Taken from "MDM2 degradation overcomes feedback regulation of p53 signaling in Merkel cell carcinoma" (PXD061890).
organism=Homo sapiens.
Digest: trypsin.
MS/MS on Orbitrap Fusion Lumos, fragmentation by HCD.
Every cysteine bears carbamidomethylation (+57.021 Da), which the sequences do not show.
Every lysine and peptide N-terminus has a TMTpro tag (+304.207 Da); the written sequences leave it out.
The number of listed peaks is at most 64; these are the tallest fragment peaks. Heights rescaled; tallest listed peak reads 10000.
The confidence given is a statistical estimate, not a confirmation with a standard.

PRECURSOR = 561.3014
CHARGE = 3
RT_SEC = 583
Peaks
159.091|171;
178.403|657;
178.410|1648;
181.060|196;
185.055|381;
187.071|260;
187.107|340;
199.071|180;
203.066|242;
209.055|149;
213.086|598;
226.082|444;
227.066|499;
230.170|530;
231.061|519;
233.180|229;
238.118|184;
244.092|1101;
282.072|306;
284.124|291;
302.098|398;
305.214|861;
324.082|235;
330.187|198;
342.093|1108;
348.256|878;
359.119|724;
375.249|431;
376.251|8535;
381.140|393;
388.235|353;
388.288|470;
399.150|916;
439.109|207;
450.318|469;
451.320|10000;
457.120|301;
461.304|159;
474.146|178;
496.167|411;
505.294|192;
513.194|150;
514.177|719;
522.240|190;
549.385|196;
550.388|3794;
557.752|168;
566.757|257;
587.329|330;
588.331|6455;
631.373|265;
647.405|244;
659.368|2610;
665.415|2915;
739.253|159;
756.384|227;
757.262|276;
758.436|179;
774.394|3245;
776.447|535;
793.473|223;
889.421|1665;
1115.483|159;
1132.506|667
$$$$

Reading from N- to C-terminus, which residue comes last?
It is lysine (K).

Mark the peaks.
451.32 y(1)+ +K; 550.39 y(2)+ +V; 665.42 y(3)+ +D; 793.47 y(4)+ +Q; 376.25 b(1)+ +A; 588.33 b(3)+ +PD; 659.37 b(4)+ +A; 774.39 b(5)+ +D; 889.42 b(6)+ +D; 1132.51 b(8)+ +QD; 647.41 y(3)-H2O+; 776.45 y(4)-NH3+; 388.24 y(4)-H2O++; 756.38 b(5)-H2O+; 1115.48 b(8)-NH3+; 348.26 a(1)+; 631.37 a(4)+; 187.07 internal-DA; 203.07 internal-DD-CO; 213.09 internal-PD; 231.06 internal-DD; 244.09 internal-DQ; 284.12 internal-PDA; 302.10 internal-DAD; 359.12 internal-DDQ; 399.15 internal-PDAD; 474.15 internal-DDQD; 514.18 internal-PDADD; 305.21 whole tag

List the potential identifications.
APDADDQDVK (0.99)